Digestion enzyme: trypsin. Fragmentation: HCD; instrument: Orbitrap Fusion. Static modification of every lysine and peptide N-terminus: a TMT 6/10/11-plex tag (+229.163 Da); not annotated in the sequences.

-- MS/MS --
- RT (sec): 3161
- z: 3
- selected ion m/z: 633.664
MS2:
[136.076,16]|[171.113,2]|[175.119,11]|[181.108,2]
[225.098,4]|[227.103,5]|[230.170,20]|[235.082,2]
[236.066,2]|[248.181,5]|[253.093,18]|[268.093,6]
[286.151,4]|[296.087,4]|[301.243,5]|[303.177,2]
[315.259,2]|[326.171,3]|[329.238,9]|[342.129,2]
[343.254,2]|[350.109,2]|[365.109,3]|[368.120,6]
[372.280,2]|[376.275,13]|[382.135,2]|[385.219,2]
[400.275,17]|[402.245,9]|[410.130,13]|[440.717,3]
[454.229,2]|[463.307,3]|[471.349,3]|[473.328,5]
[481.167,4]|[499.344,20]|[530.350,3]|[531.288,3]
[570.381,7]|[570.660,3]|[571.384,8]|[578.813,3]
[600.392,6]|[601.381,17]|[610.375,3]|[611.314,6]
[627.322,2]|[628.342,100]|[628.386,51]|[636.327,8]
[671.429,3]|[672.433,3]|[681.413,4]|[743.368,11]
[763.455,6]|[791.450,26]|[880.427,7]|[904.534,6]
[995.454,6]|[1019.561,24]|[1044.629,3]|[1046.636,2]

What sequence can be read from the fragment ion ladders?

The neutral mass is 1897.970 Da for the 3+ precursor at m/z 633.664.

The y-ion series, read from the C-terminus, with a start of 19.018 (water plus a proton):
y1 175.119: +156.101 = R
y2 303.177: +128.058 = Q
y3 402.245: +99.068 = V
y4 531.288: +129.043 = E
y5 628.342: +97.054 = P
y6 743.368: +115.026 = D
y7 880.427: +137.059 = H
y8 995.454: +115.027 = D
Delta (MH+ - last y): 903.52 = an open gap

From the N-terminus, the b series, with one proton (1.007) as its origin:
b1 329.238: +328.231 = V with the terminal +229.16
b2 400.275: +71.037 = A
b3 499.344: +99.069 = V
b4 628.386: +129.042 = E
b5 791.450: +163.064 = Y
b6 904.534: +113.084 = L/I
b7 1019.561: +115.027 = D

Spectrum assigned to VAVEYLDHDPEVQR (calc. 1897.974 Da). The steps do not tell L from I, so the letters chosen there are not shown by the ladders.

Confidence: very high, 99%
Assignments:
- 175.119: y_1
- 303.177: y_2
- 402.245: y_3
- 531.288: y_4
- 628.342: y_5
- 743.368: y_6
- 880.427: y_7
- 440.717: y_7^2
- 995.454: y_8
- 329.238: b_1
- 400.275: b_2
- 499.344: b_3
- 628.386: b_4
- 791.450: b_5
- 904.534: b_6
- 1019.561: b_7
- 578.813: b_8^2
- 636.327: b_9^2
- 286.151: y_2-NH3
- 385.219: y_3-NH3
- 611.314: y_5-NH3
- 610.375: b_4-H2O
- 627.322: b_9-H2O^2
- 301.243: a_1
- 372.280: a_2
- 471.349: a_3
- 600.392: a_4
- 763.455: a_5
- 171.113: internal AV
- 225.098: internal DH-CO
- 227.103: internal PE
- 253.093: internal DH
- 326.171: internal PEV
- 342.129: internal DPE
- 368.120: internal DHD
- 454.229: internal PEVQ
- 136.076: immonium Y
- 230.170: whole tag